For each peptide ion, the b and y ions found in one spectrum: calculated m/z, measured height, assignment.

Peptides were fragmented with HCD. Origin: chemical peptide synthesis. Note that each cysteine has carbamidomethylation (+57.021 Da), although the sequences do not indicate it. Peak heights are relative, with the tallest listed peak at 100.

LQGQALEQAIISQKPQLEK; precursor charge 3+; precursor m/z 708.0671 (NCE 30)
147.113	15	y1
242.150	100	b2
276.155	11	y2
299.171	20	b3
389.239	10	y3
427.230	6	b4
479.272	9	y8²⁺
498.267	6	b5
517.298	3	y4
535.814	10	y9²⁺
592.356	5	y10²⁺
611.351	4	b6
614.351	61	y5
627.874	7	y11²⁺
691.904	11	y12²⁺
740.394	4	b7
742.446	17	y6
756.425	23	y13²⁺
812.967	26	y14²⁺
848.486	33	y15²⁺
867.481	3	b16²⁺
868.452	5	b8
870.504	9	y7
912.515	8	y16²⁺
939.489	8	b9
941.026	82	y17²⁺
957.536	45	y8
988.544	2	b18²⁺
1005.055	5	y18²⁺
1052.573	5	b10
1070.620	38	y9
1183.704	19	y10
1254.742	13	y11
1382.800	8	y12
1511.843	6	y13

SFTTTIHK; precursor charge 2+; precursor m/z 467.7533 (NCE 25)
147.113	8	y1
235.108	36	b2
284.172	11	y2
300.179	1	y5²⁺
336.155	6	b3
350.703	15	y6²⁺
394.701	1	b7²⁺
397.256	3	y3
424.237	11	y7²⁺
437.203	1	b4
498.303	9	y4
538.251	1	b5
599.351	24	y5
651.335	1	b6
700.399	100	y6
788.394	4	b7
847.467	1	y7

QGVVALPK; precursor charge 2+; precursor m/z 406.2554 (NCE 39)
147.113	22	y1
186.087	4	b2
244.166	100	y2
285.156	3	b3
357.250	7	y3
428.287	9	y4
527.355	5	y5
626.424	1	y6
683.445	1	y7

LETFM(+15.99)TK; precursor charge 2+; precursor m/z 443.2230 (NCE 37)
147.113	90	y1
243.134	62	b2
248.160	80	y2
395.196	100	y3
542.264	35	y4
643.312	85	y5
772.355	18	y6

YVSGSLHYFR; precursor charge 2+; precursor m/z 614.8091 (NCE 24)
175.119	4	y1
263.139	41	b2
322.187	6	y2
350.171	6	b3
368.200	1	y5²⁺
407.193	1	b4
411.716	2	y6²⁺
440.227	8	y7²⁺
483.743	91	y8²⁺
485.251	12	y3
494.225	2	b5
533.277	22	y9²⁺
607.309	2	b6
622.310	19	y4
735.394	7	y5
744.367	5	b7
822.426	5	y6
879.447	13	y7
907.431	3	b8
966.479	100	y8
1054.499	2	b9
1065.548	4	y9

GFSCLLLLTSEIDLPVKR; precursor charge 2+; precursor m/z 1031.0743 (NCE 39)
175.119	41	y1
205.097	12	b2
499.335	35	y4
565.244	9	b5
612.419	100	y5
678.328	8	b6
727.446	7	y6
840.530	14	y7
969.573	9	y8
1056.605	24	y9
1157.652	52	y10
1270.737	48	y11
1383.821	42	y12
1496.905	20	y13

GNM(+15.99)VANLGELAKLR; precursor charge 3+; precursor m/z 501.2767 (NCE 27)
172.072	11	b2
175.119	3	y1
244.171	1	y4²⁺
288.203	3	y2
300.713	4	y5²⁺
319.107	20	b3
365.235	1	y6²⁺
393.745	9	y7²⁺
416.298	4	y3
418.175	3	b4
450.287	9	y8²⁺
487.335	10	y4
507.309	24	y9²⁺
542.827	100	y10²⁺
592.362	56	y11²⁺
600.419	8	y5
603.255	1	b6
665.879	23	y12²⁺
729.462	5	y6
786.483	20	y7
899.567	5	y8
1013.610	3	y9
1084.647	2	y10

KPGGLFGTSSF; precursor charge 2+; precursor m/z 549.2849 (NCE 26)
166.086	100	y1
226.155	4	b2
253.118	73	y2
283.176	2	b3
340.150	11	y3
340.198	1	b4
379.713	4	b8²⁺
423.229	3	b9²⁺
441.198	2	y4
453.282	9	b5
466.745	4	b10²⁺
498.219	5	y5
600.350	18	b6
645.288	5	y6
657.372	10	b7
758.420	45	b8
845.452	81	b9
932.484	89	b10